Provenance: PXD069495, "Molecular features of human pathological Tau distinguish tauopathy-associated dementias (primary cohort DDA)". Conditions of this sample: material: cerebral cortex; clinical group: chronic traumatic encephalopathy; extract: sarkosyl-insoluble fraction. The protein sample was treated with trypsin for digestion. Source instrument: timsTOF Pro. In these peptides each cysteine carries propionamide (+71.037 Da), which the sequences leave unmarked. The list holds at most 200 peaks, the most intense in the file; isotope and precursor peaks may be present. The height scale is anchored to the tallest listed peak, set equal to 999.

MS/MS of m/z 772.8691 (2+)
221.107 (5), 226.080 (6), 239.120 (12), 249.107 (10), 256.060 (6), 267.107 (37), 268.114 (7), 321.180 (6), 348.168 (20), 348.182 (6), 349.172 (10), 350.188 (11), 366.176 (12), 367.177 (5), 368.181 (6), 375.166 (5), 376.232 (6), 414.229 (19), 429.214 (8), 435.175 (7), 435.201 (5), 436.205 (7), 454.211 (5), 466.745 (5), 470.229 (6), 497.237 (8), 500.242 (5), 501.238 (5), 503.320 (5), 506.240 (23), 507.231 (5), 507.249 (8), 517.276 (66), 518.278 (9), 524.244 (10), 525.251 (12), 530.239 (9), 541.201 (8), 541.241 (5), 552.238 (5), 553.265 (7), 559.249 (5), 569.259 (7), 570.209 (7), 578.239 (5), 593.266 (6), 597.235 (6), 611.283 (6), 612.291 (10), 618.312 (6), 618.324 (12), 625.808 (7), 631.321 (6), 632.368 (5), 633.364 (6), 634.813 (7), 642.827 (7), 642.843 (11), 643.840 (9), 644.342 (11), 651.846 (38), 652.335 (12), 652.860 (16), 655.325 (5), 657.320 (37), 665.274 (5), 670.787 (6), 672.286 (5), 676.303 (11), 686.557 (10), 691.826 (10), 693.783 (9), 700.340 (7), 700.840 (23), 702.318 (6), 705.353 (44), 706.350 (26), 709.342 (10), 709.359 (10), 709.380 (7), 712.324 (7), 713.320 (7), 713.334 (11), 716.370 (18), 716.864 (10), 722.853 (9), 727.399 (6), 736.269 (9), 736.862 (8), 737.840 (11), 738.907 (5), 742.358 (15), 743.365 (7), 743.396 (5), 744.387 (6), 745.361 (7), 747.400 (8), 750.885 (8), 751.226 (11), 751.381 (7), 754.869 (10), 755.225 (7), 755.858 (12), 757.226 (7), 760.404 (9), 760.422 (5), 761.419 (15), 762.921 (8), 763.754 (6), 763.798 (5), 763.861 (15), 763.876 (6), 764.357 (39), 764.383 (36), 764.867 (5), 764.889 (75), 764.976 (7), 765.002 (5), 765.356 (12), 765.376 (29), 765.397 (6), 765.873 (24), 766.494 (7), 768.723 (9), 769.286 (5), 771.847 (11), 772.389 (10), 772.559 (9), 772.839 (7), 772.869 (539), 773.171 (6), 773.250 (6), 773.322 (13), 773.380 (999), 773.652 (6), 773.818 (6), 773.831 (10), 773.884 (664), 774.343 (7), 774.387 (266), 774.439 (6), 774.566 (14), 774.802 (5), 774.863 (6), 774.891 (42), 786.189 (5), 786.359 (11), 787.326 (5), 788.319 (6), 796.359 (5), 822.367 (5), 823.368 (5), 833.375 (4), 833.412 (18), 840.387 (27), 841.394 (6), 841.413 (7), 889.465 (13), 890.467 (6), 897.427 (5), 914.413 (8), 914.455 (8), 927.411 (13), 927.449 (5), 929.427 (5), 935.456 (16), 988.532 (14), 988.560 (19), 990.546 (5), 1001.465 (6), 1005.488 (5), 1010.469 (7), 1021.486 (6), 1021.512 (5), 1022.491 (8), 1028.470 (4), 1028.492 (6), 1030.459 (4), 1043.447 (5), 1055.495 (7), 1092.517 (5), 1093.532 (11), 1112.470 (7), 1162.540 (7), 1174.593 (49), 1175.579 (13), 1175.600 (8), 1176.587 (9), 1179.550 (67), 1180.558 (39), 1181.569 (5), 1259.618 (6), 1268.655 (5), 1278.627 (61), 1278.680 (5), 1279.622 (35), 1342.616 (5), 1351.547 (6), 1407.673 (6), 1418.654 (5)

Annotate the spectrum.
517.276 [y5] | 618.324 [y6 +T] | 705.353 [y7 +S] | 833.412 [y8 +Q] | 1021.486 [y10 +ST] | 1092.517 [y11 +A] | 1179.550 [y12 +S] | 1278.627 [y13 +V] | 1407.673 [y14 +E] | 267.107 [b2 +HE] | 366.176 [b3 +V] | 524.244 [b5 +SA] | 611.283 [b6 +S] | 712.324 [b7 +T] | 840.387 [b8 +Q] | 927.411 [b9 +S] | 1028.470 [b10 +T] | 500.242 [y5-NH3] | 1162.540 [y12-NH3] | 348.168 [b3-H2O] | 435.201 [b4-H2O] | 506.240 [b5-H2O] | 593.266 [b6-H2O] | 822.367 [b8-H2O] | 823.368 [b8-NH3] | 1010.469 [b10-H2O] | 763.861 [prec-H2O++] | 764.357 [prec-NH3++] | 772.869 [prec++] | 349.172 [b3-H2O iso1] | 367.177 [b3 iso1] | 518.278 [y5 iso1] | 706.350 [y7 iso1] | 841.394 [b8 iso1] | 1180.558 [y12 iso1] | 1181.569 [y12 iso2] | 1279.622 [y13 iso1]

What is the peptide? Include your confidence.
- HEVSASTQSTPASSR - 0.99
Probably mixed in: NEKGEVEQEKLDK (2+, m/z 773.39): 503.320 [y4] | 657.320 [b6] | 760.422 [y6] | 786.359 [b7] | 889.465 [y7] | 988.532 [y8] | 1174.593 [y10]